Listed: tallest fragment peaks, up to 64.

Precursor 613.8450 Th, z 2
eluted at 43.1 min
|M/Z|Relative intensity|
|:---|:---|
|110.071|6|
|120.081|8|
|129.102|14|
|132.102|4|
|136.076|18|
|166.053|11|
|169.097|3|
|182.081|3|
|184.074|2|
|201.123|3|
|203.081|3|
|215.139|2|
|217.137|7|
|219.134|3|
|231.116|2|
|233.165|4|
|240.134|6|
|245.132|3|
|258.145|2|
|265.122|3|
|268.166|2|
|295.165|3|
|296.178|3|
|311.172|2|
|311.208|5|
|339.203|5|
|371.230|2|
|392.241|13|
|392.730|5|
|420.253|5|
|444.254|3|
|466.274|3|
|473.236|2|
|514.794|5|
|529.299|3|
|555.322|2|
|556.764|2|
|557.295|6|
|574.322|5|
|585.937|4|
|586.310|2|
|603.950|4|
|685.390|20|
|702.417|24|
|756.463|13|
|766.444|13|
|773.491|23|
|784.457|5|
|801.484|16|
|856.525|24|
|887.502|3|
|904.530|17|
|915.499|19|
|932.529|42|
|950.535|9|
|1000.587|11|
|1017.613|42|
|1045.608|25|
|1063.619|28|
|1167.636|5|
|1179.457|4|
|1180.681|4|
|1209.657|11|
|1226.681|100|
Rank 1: RRNFKVMIY (prob. 99%)
Modified residues: none
Error: +0.1 ppm
Intensity explained: 61%
Bonds covered: 5 of 8
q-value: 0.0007
Source protein: Caveolae-associated protein 1 (CAVIN1, Q6NZI2)
Order not shown by the fragments: R1-F4
Assigned peaks: 182.081 is y1+, 295.165 is y2+, 574.322 is b4+, 702.417 is b5+, 801.484 is b6+, 932.529 is b7+, 1045.608 is b8+, 557.295 is b4-NH3+, 685.390 is b5-NH3+, 784.457 is b6-NH3+, 392.241 is b6-H2O++, 392.730 is b6-NH3++, 915.499 is b7-NH3+, 514.794 is b8-NH3++, 773.491 is a6+, 904.530 is a7+, 1017.613 is a8+, 1226.681 is prec+, 120.081 is imm. F, 136.076 is imm. Y

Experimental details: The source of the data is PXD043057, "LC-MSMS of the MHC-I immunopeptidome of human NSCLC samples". The sample was taken from Homo sapiens. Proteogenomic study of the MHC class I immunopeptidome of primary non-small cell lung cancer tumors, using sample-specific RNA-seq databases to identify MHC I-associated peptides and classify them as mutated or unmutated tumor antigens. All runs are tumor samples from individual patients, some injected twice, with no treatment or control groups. Experimental condition: material: lung tumor tissue; clinical group: non-small cell lung carcinoma; extract: MHC class I immunoprecipitation (W6/32), eluted peptides. The peptides were analyzed without enzymatic digestion. MS/MS acquired on orbitrap.